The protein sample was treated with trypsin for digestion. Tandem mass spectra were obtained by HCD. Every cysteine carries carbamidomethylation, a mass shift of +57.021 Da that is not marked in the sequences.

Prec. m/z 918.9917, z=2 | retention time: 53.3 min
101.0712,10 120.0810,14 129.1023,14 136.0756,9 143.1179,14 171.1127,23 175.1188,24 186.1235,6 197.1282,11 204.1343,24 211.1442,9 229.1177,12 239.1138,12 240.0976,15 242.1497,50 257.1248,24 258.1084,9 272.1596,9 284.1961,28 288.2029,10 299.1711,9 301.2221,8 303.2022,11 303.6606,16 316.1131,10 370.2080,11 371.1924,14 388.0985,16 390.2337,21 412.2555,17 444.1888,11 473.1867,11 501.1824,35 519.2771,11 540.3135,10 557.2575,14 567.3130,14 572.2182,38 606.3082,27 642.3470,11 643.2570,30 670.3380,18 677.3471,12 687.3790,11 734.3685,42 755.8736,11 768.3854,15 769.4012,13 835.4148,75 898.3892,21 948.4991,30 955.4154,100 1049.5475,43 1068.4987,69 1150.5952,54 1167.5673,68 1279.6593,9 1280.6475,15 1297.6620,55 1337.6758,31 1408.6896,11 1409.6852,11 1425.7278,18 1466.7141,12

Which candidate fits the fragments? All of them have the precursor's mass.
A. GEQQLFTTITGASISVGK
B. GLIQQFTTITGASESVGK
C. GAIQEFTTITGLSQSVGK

B, sequence GLIQQFTTITGASESVGK.

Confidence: 99%
Peaks accounted for: 101.0712 = imm(Q); 120.0810 = imm(F); 129.1023 = y1-H2O; 143.1179 = a2; 171.1127 = b2; 186.1235 = y2-H2O; 204.1343 = y2; 242.1497 = internal IQ; 257.1248 = internal QQ; 272.1596 = internal ITG; 284.1961 = b3; 303.2022 = y3; 370.2080 = internal IQQ; 390.2337 = y4; 412.2555 = b4; 519.2771 = y5; 540.3135 = b5; 606.3082 = y6; 677.3471 = y7; 687.3790 = b6; 734.3685 = y8; 768.3854 = y15-H2O 2+; 835.4148 = y9; 948.4991 = y10; 1049.5475 = y11; 1150.5952 = y12; 1279.6593 = y13-H2O; 1280.6475 = y13-NH3; 1297.6620 = y13; 1408.6896 = y14-NH3; 1409.6852 = y14-NH3 13C; 1425.7278 = y14